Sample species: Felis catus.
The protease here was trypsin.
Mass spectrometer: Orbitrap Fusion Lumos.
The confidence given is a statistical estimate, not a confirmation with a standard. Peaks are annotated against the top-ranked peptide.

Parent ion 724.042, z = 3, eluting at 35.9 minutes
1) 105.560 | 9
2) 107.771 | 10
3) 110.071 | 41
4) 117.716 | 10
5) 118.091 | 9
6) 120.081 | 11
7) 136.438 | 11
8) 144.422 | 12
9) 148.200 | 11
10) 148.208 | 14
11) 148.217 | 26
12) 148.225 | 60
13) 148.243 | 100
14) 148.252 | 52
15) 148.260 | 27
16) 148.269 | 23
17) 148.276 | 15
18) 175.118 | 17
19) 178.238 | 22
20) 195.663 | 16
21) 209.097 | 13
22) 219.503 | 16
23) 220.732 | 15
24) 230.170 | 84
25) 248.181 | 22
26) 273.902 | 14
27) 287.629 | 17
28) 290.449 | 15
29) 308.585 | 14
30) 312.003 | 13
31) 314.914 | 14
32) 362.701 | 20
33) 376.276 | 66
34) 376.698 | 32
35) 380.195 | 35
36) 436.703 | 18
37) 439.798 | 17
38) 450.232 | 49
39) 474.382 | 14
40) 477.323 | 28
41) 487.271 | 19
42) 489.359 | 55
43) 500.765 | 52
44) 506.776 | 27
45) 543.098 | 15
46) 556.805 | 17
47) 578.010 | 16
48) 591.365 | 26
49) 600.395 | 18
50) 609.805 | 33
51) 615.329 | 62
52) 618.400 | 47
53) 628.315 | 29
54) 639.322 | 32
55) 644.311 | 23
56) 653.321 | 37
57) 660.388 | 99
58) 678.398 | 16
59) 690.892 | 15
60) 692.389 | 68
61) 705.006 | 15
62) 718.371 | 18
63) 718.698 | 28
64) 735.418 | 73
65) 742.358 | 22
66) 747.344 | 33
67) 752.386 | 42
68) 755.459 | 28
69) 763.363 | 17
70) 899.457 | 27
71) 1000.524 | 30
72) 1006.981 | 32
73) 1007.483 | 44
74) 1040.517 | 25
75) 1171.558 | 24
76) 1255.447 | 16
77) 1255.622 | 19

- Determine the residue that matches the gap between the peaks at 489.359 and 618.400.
  Here the gap is 129.041, a match for glutamate (E) with its residue mass of 129.043.

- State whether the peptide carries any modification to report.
  Yes. To report: a TMT 6/10/11-plex tag on the N-terminus, carbamidomethylation on C9 and a TMT 6/10/11-plex tag on K13.

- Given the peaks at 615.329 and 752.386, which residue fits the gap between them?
  The two peaks differ by 137.057; this matches histidine (H), residue mass 137.059.

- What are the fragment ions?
  110.07 imm(H) | 120.08 imm(F) | 230.17 intact tag | 376.28 y1 | 376.70 b4(2+) | 380.20 int(HEL) | 450.23 b5(2+) | 487.27 b2 | 489.36 y2 | 506.78 b6(2+) | 600.40 y3-H2O | 615.33 b3 | 618.40 y3 | 628.32 b8(2+) | 718.37 prec-NH3(3+) | 752.39 b4 | 755.46 y4 | 899.46 b5 | 1255.62 b8

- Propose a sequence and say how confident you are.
  1. [+229.1629]-EQQHFLQDC[+57.0215]HELK[+229.1629] (0.99)

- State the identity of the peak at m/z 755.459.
  The peak at m/z 755.459 is assigned to y4, which represents the last 4 residues (HELK), charge 1+.